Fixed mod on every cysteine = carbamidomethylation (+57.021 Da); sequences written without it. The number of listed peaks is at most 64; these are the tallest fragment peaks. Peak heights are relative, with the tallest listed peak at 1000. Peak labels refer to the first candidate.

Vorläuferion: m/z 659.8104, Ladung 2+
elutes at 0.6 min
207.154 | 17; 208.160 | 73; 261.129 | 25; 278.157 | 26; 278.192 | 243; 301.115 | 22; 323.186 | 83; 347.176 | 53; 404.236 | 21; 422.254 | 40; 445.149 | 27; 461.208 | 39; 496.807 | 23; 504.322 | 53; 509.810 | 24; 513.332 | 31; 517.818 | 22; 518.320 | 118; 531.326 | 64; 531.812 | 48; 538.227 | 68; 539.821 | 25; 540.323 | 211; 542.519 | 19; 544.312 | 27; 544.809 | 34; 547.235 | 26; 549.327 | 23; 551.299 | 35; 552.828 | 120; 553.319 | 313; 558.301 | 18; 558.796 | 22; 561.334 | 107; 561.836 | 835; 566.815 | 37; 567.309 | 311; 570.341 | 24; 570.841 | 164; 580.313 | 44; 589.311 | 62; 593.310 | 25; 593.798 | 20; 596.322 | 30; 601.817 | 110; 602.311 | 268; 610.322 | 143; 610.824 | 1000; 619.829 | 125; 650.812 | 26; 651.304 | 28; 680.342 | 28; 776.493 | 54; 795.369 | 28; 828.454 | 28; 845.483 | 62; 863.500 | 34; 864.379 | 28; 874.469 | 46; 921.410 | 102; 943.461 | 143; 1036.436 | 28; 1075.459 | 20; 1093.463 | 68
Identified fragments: 278.19 (y2 +PR[Label:13C(6)]); 874.47 (y7); 278.16 (b2 +DR[Label:13C(6)]); 445.15 (b3 +S[Phospho]); 404.24 (y4-H3PO4); 776.49 (y7-H3PO4); 553.32 (y9-H3PO4++); 261.13 (b2-NH3); 347.18 (b3-H3PO4); 943.46 (b8-H3PO4); 610.82 (prec-H3PO4++); 650.81 (prec-H2O++); 651.30 (prec-NH3++)
Potential peptides:
* DR[Label:13C(6)]S[Phospho]PIR[Label:13C(6)]GS[Phospho]PR[Label:13C(6)] (very high)
Modified residues: a heavy SILAC label on R2, phosphorylation on S3, a heavy SILAC label on R6, phosphorylation on S8 and a heavy SILAC label on R10
Precursor mass error: -2.1 ppm
Matched intensity: 33%
Backbone bonds with an ion: 3 of 9
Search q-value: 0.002

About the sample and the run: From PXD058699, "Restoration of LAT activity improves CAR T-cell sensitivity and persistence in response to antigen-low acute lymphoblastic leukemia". The sample comes from Homo sapiens. Experimental condition: strain: Jurkat (CD22BBz CAR clone) co-incubated with NALM6; material: cells; time: 15 min co-incubation; extract: phosphopeptides (TiO2 and Fe-NTA enrichment); fraction: high pH fraction 5. Digestion: trypsin. Spectra were recorded on Q Exactive HF-X using HCD fragmentation.